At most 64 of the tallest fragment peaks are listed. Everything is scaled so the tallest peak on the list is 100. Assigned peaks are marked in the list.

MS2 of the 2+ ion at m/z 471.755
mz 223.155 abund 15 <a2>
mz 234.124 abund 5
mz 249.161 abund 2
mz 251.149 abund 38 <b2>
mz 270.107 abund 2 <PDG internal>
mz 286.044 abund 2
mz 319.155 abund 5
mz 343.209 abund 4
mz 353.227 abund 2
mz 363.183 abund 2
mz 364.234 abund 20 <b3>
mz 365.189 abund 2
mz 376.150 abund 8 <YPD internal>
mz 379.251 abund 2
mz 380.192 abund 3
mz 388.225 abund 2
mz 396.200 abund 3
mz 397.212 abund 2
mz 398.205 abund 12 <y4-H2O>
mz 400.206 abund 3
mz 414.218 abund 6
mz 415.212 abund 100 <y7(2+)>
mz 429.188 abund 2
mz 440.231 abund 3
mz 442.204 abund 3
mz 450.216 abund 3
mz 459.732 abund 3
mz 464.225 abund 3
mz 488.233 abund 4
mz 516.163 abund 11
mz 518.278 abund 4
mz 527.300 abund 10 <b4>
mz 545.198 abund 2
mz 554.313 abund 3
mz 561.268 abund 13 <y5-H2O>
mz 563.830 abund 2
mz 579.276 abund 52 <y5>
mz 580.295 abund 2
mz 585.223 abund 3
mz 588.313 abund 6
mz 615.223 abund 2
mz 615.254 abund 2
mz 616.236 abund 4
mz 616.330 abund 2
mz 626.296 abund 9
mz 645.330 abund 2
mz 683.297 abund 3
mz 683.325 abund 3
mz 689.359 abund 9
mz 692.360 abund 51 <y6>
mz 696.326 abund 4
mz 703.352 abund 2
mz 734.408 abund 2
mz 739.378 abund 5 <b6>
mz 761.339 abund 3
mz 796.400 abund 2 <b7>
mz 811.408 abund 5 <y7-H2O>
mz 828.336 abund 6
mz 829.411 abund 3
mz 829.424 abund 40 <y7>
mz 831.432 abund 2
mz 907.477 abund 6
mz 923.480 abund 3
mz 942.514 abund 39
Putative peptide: LHIYPDGK
Assignment confidence: 99%
Modified residues: none | Molecular formula: C44H67N11O12 | Calculated monoisotopic mass: 941.4971 Da | Share of listed intensity explained: 64% | Bond coverage: 6 of 7

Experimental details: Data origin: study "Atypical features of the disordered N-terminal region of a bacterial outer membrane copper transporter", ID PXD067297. The biological source of the sample is Caulobacter vibrioides NA1000. Recorded for this sample: strain: NA1000; medium: PYE. Cleaved with trypsin. Run on timsTOF Pro.